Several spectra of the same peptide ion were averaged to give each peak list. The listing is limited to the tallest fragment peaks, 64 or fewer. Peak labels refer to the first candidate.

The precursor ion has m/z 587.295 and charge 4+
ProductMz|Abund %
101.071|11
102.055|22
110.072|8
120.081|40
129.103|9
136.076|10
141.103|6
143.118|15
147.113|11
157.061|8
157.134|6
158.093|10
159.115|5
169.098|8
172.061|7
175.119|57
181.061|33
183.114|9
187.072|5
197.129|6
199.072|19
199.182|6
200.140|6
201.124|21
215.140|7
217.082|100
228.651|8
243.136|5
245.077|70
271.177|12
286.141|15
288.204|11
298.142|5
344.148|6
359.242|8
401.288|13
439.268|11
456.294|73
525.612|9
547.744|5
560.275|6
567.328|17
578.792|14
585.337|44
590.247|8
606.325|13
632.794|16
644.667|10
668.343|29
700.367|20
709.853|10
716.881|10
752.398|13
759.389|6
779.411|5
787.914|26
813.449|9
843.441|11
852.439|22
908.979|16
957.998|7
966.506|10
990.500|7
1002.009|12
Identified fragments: y1+ = 175.119; y2+ = 288.204; y3+ = 359.242; y4+ = 456.294; y4++ = 228.651; y5+ = 585.337; y13++ = 716.881; y14++ = 752.398; y15++ = 787.914; y16++ = 852.439; y17++ = 908.979; y18++ = 966.506; y19++ = 1002.009; b2+ = 245.077; b3+ = 344.148; y1-NH3+ = 158.093; y2-NH3+ = 271.177; y4-NH3+ = 439.268; y5-H2O+ = 567.328; y15-NH3++ = 779.411; y16-H2O++ = 843.441; y18-NH3++ = 957.998; a2+ = 217.082; internal-PA-CO = 141.103; internal-PA = 169.098; internal-AD = 187.072; internal-LE-CO = 215.140; internal-LE = 243.136; internal-VAD = 286.141; internal-EPA = 298.142; imm(Q) = 101.071; imm(E) = 102.055
Possible identities:
1. DEVADLEAAGIGIIQIDEPALR + a potassium ion in place of a proton (+37.956 Da) (site open): 99%
From protein: 5-methyltetrahydropteroyltriglutamate--homocysteine methyltransferase (metE, P25665)
Protein positions: 583-604

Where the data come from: Derived from Escherichia coli. Fragmentation type: HCD.